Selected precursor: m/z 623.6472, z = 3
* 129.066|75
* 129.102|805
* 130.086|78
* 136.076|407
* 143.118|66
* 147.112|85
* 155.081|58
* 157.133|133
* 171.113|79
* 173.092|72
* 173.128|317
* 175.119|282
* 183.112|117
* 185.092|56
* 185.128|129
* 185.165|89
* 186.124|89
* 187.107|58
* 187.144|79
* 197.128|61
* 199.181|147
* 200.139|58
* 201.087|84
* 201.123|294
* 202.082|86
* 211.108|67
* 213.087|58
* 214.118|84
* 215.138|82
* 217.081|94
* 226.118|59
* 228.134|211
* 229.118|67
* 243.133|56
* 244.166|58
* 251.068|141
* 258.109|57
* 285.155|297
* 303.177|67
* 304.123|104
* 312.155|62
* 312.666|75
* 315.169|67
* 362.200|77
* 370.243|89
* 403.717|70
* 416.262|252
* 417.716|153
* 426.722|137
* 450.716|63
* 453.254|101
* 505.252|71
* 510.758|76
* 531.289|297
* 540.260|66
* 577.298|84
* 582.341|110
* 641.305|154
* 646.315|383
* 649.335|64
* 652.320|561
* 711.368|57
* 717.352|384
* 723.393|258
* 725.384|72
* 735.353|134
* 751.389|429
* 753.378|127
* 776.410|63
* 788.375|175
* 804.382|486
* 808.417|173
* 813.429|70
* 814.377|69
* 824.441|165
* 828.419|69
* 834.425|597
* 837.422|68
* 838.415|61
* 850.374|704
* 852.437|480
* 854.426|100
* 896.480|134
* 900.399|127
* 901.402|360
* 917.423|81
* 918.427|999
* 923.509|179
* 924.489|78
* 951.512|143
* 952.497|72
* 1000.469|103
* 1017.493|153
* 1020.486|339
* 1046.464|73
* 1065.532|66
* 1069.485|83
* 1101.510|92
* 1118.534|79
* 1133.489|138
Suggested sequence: SRGFGFVTVNSADDIQR
Probability correct: 99%
Modified residues: none
Calculated monoisotopic mass: 1867.9177 Da
Intensity explained: 50%
Peak identities: y1 at 175.119, y2 at 303.177, y3 at 416.262, y4 at 531.289, y5 at 646.315, y6 at 717.352, y7 at 804.382, y8 at 918.427, y9 at 1017.493, y10 at 1118.534, b5 at 505.252, b6 at 652.320, b7 at 751.389, b8 at 852.437, b8^2+ at 426.722, b9 at 951.512, y8-NH3 at 901.402, y8-H2O^2+ at 450.716, y9-NH3 at 1000.469, y10-NH3 at 1101.510, b8-H2O at 834.425, b8-H2O^2+ at 417.716, a7 at 723.393, a8 at 824.441, a9 at 923.509, int(VT-CO) at 173.128, int(VT-H2O) at 183.112, int(VN-CO) at 186.124, int(VT) at 201.123, int(NS) at 202.082, int(VN) at 214.118, int(DI) at 229.118

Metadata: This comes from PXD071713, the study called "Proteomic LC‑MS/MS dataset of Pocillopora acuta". The sample derives from Pocillopora acuta. The study asks which coral proteins change at the onset of metamorphosis, from swimming planula to the metamorphosis-committed settler (stage 4). Pools of larvae from distinct brooding Pocillopora acuta parent colonies were sampled at both stages to consider maternal carry-over effects. Recorded for this sample: material: whole larvae (pool of 10); time: planula larva. Proteins were cut into peptides with trypsin. Spectra were recorded on Q Exactive HF using HCD fragmentation.